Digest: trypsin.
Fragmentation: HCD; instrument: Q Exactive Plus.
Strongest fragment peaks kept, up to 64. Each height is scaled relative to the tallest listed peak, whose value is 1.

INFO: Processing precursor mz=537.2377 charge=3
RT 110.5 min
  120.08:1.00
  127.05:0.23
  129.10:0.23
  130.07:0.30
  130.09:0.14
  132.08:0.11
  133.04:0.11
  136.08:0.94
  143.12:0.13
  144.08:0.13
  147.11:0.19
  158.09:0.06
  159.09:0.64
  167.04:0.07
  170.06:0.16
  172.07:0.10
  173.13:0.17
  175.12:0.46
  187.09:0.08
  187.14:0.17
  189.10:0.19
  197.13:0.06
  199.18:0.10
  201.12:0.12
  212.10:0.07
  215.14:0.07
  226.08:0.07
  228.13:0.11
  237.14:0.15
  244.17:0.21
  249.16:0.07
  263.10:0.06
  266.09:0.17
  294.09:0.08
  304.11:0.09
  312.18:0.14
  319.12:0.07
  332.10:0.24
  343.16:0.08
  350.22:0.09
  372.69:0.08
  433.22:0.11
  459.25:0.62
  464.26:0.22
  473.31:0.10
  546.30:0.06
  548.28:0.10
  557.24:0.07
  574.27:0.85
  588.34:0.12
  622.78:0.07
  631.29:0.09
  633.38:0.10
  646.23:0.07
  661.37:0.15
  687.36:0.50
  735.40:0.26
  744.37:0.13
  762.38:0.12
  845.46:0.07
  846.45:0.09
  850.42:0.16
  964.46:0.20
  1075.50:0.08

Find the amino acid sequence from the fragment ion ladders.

From precursor m/z 537.2377 and charge 3+, the neutral mass comes to 1608.691 Da.

Series: y; read from: C-terminus; start: water plus a proton (19.018):
y1 175.12: +156.10 = R
y2 312.18: +137.06 = H
y3 459.25: +147.07 = F
y4 574.27: +115.02 = D
y5 687.36: +113.09 = L/I
y6 850.42: +163.06 = Y
y7 964.46: +114.04 = N
Gap from the last y ion to MH+: 645.24 = residues left unassigned

From the N-terminus, the b series, with one proton (1.007) as its origin:
b1 172.07: +171.06 = N with the terminal +57.02
b2 332.10: +160.03 = C(+57.02)
b4 646.23: +314.13 = possibly Q + W

Putting the steps together: [Carbamidomethyl]-NC[Carbamidomethyl]<gap 314.13>NYLDFHR. This is not a full sequence. Leu and Ile weigh the same, so both are written L.

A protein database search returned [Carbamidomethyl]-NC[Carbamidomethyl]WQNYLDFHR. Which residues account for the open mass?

The gap of 314.13 is WQ, calculated 314.138.
Peptide mass: 1608.689 Da (calculated).

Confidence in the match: high
Peak assignments: 120.08 = Imm-F, 133.04 = Imm-C(cam), 136.08 = Imm-Y, 144.08 = a1, 158.09 = y1-NH3, 159.09 = Imm-W, 172.07 = b1, 175.12 = y1, 263.10 = internal DF, 304.11 = a2, 312.18 = y2, 332.10 = b2, 459.25 = y3, 557.24 = y4-NH3, 574.27 = y4, 631.29 = y9-NH3++, 646.23 = b4, 687.36 = y5, 850.42 = y6, 964.46 = y7, 1075.50 = y8-NH3